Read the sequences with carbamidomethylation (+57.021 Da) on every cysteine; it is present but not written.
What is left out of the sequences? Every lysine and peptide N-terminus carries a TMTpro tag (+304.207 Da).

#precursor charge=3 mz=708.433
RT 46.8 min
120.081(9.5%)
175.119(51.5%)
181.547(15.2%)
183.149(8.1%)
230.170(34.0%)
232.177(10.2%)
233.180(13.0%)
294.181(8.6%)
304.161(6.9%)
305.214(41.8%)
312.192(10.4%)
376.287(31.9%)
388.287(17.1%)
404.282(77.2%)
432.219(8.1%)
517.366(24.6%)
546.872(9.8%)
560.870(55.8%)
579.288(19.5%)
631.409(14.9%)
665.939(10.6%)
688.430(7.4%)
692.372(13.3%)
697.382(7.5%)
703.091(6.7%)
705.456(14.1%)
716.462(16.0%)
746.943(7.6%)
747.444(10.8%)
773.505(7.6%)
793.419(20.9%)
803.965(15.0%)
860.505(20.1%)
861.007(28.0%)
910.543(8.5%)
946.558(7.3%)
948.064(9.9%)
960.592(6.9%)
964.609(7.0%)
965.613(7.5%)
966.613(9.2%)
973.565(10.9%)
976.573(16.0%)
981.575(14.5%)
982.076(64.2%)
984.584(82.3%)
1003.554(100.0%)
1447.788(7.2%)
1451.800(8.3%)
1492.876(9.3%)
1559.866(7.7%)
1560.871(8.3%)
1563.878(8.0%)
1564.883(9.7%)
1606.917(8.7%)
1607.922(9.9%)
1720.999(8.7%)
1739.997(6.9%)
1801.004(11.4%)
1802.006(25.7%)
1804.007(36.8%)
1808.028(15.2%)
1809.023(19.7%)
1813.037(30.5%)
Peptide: VINGKPITIFQER, 99%
Mods: only the fixed ones; Intensity explained: 52%; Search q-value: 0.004; Peptide ends: one end was not made by the enzyme; Stretches of unproven order: P6-I7
Interpreted peaks:
1003.554	y8
404.282	b1
560.870	b5 2+
175.119	y1
305.214	whole tag
376.287	a1
861.007	y12 2+ iso1
517.366	b2
793.419	y6
860.505	y12 2+
579.288	y4
716.462	b8 2+
803.965	y11 2+
631.409	b3
692.372	y5
747.444	y10 2+ iso1
665.939	b7 2+
312.192	int(PIT)
1607.922	y11 iso1
120.081	Imm-F
1492.876	y10
1606.917	y11
294.181	int(PIT-H2O)
432.219	y3
746.943	y10 2+
688.430	b4
304.161	y2

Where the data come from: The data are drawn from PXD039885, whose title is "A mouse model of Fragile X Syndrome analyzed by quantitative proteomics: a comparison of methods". The sample was taken from Mus musculus. The study compares seven quantitative proteomics strategies (label-free DDA, BoxCar, DIA, and several TMTpro methods including MS2, SPS-MS3, real-time search and complementary ion quantification) on cerebellum from wild type and Fmr1 knockout mice, a model of Fragile X Syndrome. Four biological replicates per genotype, each pooled from three mice, were prepared. In TMT runs all samples of both genotypes are multiplexed in one run. Experimental condition: material: cerebellum; tmt mix: wild type and Fmr1 knockout. Proteins were subjected to digestion with trypsin. Acquisition details: instrument Orbitrap Eclipse, fragmentation HCD.